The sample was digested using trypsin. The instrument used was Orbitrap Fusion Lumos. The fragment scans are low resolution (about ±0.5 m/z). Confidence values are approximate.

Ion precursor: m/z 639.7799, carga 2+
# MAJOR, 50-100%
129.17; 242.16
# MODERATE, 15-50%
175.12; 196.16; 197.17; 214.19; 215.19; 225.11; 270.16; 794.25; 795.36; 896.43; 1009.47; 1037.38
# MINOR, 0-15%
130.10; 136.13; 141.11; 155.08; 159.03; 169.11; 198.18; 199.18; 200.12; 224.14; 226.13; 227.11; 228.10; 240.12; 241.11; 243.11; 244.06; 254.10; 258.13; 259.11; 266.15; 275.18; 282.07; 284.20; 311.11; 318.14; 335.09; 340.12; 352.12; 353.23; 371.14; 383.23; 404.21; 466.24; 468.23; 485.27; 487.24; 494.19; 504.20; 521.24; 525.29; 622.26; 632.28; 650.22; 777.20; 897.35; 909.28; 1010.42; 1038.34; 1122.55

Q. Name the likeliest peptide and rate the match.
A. QLGADGSEWC(cam)R (prob. 0.99)

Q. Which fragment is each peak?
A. 159.03: W immonium | 175.12: y1 | 214.19: a2 | 224.14: b2-18 | 225.11: b2-17 | 242.16: b2 | 282.07: b3-17 | 318.14: y2-17 | 335.09: y2 | 352.12: b4-18 | 468.23: b5-17 | 485.27: b5 | 504.20: y3-17 | 521.24: y3 | 525.29: b6-17 | 632.28: y4-18 | 650.22: y4 | 777.20: y6-17 | 794.25: y6 | 909.28: y7 | 1037.38: y9 | 1038.34: y9+i

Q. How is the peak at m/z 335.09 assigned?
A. At m/z 335.09: y2, corresponding to the last 2 residues (CR), charge 1+.